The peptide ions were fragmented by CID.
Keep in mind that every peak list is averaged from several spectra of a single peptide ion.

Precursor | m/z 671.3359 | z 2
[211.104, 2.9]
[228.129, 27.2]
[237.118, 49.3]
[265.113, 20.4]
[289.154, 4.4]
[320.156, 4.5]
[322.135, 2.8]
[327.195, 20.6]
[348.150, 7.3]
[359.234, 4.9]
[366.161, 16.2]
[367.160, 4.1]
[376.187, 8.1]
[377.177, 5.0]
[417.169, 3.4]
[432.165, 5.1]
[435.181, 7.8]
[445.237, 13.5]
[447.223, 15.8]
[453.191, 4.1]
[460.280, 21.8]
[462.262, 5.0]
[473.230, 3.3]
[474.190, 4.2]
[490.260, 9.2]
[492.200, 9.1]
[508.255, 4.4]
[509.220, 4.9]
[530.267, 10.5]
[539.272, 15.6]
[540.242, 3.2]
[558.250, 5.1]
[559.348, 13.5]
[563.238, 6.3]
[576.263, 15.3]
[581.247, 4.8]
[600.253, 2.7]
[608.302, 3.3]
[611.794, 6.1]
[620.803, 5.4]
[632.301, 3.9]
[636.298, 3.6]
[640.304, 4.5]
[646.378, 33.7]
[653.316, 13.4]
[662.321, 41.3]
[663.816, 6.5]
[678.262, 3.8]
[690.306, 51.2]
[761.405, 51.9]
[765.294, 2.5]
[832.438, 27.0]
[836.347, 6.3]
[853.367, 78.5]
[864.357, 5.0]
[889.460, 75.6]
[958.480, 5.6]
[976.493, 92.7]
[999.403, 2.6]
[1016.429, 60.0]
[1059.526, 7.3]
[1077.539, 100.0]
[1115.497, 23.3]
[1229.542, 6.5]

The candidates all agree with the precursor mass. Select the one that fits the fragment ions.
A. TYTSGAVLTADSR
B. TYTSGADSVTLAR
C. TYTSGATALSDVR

The answer is B. Matching the b and y ions to the spectrum gives 14 for A, 16 for B and 12 for C.

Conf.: 0.99
Fragment assignments: 359.23 y3, 460.28 y4, 559.35 y5, 646.38 y6, 761.41 y7, 832.44 y8, 889.46 y9, 445.24 y9 2+, 976.49 y10, 1077.54 y11, 539.27 y11 2+, 620.80 y12 2+, 265.11 b2, 366.16 b3, 453.19 b4, 581.25 b6, 958.48 y10-H2O, 1059.53 y11-H2O, 530.27 y11-H2O 2+, 611.79 y12-H2O 2+, 348.15 b3-H2O, 435.18 b4-H2O, 492.20 b5-H2O, 563.24 b6-H2O, 678.26 b7-H2O, 765.29 b8-H2O, 864.36 b9-H2O, 237.12 a2, 662.32 p-H2O 2+, 367.16 b3 isotope